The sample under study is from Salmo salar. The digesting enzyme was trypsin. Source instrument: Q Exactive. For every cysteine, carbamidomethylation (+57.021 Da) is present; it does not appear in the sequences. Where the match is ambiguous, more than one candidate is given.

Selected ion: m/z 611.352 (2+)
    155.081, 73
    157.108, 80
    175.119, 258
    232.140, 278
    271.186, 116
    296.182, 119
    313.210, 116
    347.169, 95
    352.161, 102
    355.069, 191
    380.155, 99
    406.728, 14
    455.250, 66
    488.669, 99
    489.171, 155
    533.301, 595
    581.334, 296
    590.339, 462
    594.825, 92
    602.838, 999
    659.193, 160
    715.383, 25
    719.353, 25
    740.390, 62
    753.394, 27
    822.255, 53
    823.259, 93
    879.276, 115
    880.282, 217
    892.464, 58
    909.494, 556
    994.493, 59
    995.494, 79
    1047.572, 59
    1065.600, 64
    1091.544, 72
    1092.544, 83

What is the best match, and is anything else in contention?
RRPPGWSPLR
Conf.: almost certain, 99%

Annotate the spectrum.
155.081 = int PG | 157.108 = y1-H2O | 175.119 = y1 | 296.182 = b2-NH3 | 313.210 = b2 | 406.728 = y7++ | 455.250 = y8++ | 533.301 = y9++ | 602.838 = precursor-NH3++ | 715.383 = y6 | 892.464 = y8-NH3 | 909.494 = y8 | 1065.600 = y9

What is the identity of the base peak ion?
m/z 602.838: precursor-NH3++, the whole peptide after loss of ammonia.